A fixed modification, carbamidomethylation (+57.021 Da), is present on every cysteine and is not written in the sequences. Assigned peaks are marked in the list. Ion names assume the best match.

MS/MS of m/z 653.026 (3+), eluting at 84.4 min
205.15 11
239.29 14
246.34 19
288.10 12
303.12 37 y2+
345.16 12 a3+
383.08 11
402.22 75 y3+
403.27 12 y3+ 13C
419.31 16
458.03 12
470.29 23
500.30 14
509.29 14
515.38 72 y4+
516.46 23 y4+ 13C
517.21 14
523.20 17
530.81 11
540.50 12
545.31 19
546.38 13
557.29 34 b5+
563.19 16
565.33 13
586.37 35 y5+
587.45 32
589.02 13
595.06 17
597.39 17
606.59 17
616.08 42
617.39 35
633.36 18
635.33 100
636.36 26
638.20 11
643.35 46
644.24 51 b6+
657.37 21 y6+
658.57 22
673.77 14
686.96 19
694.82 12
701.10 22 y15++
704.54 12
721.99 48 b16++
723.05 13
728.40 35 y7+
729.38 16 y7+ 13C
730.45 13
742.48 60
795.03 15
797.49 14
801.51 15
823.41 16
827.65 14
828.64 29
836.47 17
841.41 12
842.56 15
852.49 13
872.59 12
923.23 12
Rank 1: VICALSGGVDSAVAAALVQR 99%
Modified residues: only the fixed ones; Matched intensity: 33%; Cleavages seen: 8 of 19; Protein: GMP synthase [glutamine-hydrolyzing] (guaA, U1GDI8)

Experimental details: The sample is from Cutibacterium granulosum DSM 20700. Protease: trypsin. Acquired on Orbitrap Fusion Lumos with CID. MS2 resolution: low (0.5 m/z tolerance).